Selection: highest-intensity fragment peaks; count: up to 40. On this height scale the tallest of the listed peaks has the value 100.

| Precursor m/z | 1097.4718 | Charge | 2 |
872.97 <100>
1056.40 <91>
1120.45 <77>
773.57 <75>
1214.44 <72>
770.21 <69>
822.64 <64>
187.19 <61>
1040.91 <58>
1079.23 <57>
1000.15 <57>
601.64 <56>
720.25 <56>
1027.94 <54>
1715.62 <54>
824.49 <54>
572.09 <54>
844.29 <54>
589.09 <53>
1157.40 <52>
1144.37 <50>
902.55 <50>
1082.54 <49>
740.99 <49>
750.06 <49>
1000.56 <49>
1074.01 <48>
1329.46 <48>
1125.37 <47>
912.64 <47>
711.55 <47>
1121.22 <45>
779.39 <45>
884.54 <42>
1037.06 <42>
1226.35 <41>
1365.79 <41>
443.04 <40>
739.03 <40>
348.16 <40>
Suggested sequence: YTTIEEQDASSQAFC(+57.02)SSNR
Confidence: 0.90
Competing matches: none close
Mods: carbamidomethylation on C15 | Elemental formula: C89H136N26O37S | Calculated mass: 2192.9280 Da | Bonds covered: 6 of 18 | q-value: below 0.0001 | Organism: Trichodesmium erythraeum | Neutral mass: 2192.929 Da
Assignments: 348.16 (b3-H2O), 572.09 (y10^2), 770.21 (y6), 1056.40 (y9), 1120.45 (b10-H2O), 1214.44 (y11), 1329.46 (y12), 1715.62 (y15)

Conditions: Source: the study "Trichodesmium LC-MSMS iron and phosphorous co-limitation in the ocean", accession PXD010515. The material is from Trichodesmium erythraeum IMS101. Sample details: strain: IMS101. For digestion, trypsin was used. Spectrometer: Orbitrap Fusion. MS2 resolution: low (0.5 m/z tolerance).